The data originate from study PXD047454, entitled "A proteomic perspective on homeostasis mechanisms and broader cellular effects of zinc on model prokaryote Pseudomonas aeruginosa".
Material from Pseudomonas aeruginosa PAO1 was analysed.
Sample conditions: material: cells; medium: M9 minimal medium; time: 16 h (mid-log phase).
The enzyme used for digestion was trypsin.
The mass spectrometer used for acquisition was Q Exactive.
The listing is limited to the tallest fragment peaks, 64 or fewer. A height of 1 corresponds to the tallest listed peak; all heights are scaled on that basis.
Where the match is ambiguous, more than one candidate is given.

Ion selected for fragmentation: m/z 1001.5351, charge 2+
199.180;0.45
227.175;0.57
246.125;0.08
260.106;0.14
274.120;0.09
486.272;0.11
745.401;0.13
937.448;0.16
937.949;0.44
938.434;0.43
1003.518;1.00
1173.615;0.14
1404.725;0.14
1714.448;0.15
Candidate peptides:
1. LIVC[+57.0215]ITEGIPTLDMLDAK, 0.60
2. other, 0.40
Interpreted peaks:
ion	m/z
y9	1003.52
y11	1173.62
b2	227.18
b4	486.27
a2	199.18
int C[+57.0215]I-CO	246.13
int VC[+57.0215]	260.11
int C[+57.0215]I	274.12